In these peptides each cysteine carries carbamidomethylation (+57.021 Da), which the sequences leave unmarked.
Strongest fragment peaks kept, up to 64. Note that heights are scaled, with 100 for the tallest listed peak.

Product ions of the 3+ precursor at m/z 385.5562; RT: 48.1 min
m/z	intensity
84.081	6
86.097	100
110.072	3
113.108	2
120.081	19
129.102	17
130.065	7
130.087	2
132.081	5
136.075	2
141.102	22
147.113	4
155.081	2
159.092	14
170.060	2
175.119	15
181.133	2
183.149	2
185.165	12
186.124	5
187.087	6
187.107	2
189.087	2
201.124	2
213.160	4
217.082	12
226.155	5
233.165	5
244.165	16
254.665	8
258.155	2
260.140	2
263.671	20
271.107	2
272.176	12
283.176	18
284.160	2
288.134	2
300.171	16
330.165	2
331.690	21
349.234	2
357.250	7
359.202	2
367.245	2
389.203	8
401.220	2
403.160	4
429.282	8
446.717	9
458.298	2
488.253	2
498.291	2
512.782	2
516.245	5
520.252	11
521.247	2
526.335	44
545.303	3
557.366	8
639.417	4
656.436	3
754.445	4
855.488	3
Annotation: y1 147.113; y2 244.165; y4 429.282; y5 526.335; y5++ 263.671; y6 639.417; y7 754.445; y8 855.488; b2 300.171; b3 401.220; b4 516.245; y1-H2O 129.102; y1-NH3 130.087; y2-H2O 226.155; y9-NH3++ 512.782; a2 272.176; a4 488.253; int. PG 155.081; int. GK 186.124; int. TD-CO 189.087; int. TD 217.082; int. WT-CO 260.140; int. PGK 283.176; int. WT 288.134; int. TDI 330.165; int. WTD 403.160; imm. K-NH3 84.081; imm. L/I 86.097; imm. W 159.092
Match: LWTDIPGKPK - 99%
PTMs: none
Molecular formula: C55H87N13O14
Bond coverage: 7 of 9
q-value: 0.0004
Observed mass: 1153.647 Da
Stretches of unproven order: L1-W2, G7-K8

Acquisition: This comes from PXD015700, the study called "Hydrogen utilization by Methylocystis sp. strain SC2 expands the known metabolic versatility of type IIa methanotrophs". Sample source (organism): Methylocystis hydrogenophila. Conditions of this sample: strain: SC2; material: cells. Enzyme: trypsin. Run on Q Exactive.